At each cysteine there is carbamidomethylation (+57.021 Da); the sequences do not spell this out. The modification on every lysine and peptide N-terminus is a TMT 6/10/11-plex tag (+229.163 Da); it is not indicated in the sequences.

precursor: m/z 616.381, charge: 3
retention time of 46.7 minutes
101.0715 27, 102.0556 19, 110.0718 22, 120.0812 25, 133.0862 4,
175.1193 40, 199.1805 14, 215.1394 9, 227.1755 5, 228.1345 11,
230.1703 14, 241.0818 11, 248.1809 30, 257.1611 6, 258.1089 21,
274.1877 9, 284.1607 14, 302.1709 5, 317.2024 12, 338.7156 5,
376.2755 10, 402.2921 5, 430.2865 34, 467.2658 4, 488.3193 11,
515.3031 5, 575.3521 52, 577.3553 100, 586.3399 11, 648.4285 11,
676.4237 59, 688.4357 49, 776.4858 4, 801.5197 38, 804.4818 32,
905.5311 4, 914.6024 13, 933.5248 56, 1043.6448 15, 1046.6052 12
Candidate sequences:
1) SLFVQELLLSTLVR	99%
Mods: only the fixed ones; Molecular formula: C83[13C]4H148N19[15N]O23; Theoretical neutral mass: 1846.1131 Da; Explained intensity: 88%; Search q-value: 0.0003; From protein: E3 ubiquitin-protein ligase KCMF1 (KCMF1, Q9P0J7); Protein's organism: Homo sapiens; Measured neutral mass: 1846.121 Da; Residues the ladder does not order: T11-L12
Peak identities:
mz,ion
101.07,immonium Q
102.06,immonium E
120.08,immonium F
175.12,y1
199.18,int. LL-CO
215.14,int. TL
227.18,int. LL
228.13,int. VQ
230.17,whole tag
257.16,y2-NH3
258.11,int. QE
274.19,y2
284.16,int. LST-H2O
302.17,int. LST
317.20,b1
402.29,a2
430.29,b2
488.32,y4
575.35,y5
577.36,b3
648.43,a4
676.42,b4
688.44,y6
776.49,a5
801.52,y7
804.48,b5
905.53,a6
914.60,y8
933.52,b6
1043.64,y9
1046.61,b7

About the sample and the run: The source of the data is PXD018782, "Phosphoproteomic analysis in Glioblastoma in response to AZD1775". The sample analysed here came from Homo sapiens. Enzyme used for proteolysis: trypsin. Fragmentation | HCD.